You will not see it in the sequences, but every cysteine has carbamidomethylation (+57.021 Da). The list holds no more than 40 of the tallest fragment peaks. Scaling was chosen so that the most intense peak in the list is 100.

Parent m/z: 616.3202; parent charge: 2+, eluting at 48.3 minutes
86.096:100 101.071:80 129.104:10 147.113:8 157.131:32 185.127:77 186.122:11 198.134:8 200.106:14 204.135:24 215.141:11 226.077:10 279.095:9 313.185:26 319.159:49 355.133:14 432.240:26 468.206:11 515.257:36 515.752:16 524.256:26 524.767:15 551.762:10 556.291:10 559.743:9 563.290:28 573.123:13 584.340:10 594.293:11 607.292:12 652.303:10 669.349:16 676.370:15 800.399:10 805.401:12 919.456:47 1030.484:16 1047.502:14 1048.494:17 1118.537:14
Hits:
- LAQNELMLDGK (prob. 99%)
Theoretical neutral mass: 1230.6278 Da; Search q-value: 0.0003; Protein match: Poly(3-hydroxyalkanoate) polymerase subunit PhaC (phaC, I3R9Z4); Position in protein: 276-286; Measured neutral mass: 1230.626 Da; Order taken from the database: none
Fragment annotation: y1 147.113, y2 204.135, y3 319.159, y4 432.240, y5 563.290, y6 676.370, y7 805.401, y8 919.456, y9 1047.502, y9²⁺ 524.256, y10 1118.537, b2 185.127, b3 313.185, b6 669.349, b7 800.399, y2-H2O 186.122, y9-NH3 1030.484, y9-H2O²⁺ 515.257, y9-NH3²⁺ 515.752, a2 157.131, Imm-L/I 86.096, Imm-Q 101.071

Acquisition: In terms of species, the sample is from Haloferax mediterranei ATCC 33500. The sample: strain: R-4 (ATCC 33500); material: membrane fraction (detergent micelles); genotype: wild type; treatment: anaerobic with 50 mM nitrate (denitrifying); time: 6 days anaerobic incubation; medium: 20% salt water with 0.5% yeast extract; extract: Triton X-100 solubilised membrane proteins; method: reversed-phase peptide LC, positive ESI QTOF, Auto MS/MS. Protease: trypsin. Fragmentation mode: CID.